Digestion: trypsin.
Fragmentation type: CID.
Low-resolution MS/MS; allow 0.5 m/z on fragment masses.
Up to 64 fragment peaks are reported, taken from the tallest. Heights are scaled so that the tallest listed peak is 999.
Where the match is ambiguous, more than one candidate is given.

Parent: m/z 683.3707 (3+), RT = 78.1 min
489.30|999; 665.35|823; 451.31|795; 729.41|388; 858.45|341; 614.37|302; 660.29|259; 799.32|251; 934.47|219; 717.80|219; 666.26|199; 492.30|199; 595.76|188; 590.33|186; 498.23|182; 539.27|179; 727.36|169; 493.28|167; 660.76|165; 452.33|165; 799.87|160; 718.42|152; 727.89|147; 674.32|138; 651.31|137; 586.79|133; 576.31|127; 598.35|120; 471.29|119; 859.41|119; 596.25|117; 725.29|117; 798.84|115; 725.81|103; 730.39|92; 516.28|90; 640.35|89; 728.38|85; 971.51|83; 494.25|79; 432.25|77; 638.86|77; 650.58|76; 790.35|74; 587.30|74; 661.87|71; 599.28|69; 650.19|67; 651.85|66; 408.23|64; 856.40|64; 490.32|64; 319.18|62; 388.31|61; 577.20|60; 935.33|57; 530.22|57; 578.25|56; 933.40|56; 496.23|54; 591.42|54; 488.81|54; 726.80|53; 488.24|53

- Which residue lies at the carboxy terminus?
  K, that is, lysine.

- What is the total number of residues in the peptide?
  Residues: 12.

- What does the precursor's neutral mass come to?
  Using (m/z − 1.00728) × 3, the mass is 2047.090 Da.

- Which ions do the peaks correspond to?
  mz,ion
451.31,y1 +K(+304.21)
614.37,y2 +Y
729.41,y3 +D
858.45,y4 +E
971.51,y5 +L
539.27,b7 2+
595.76,b8 2+ +L
660.29,b9 2+ +E
717.80,b10 2+ +D
799.32,b11 2+ +Y
586.79,y7 2+ or b8-H2O 2+
452.33,y1 isotope
730.39,y3 isotope
859.41,y4 isotope

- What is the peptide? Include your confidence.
    TDK(+304.21)LDEALEDYK(+304.21), 0.99

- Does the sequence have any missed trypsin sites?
  1 missed: after K3.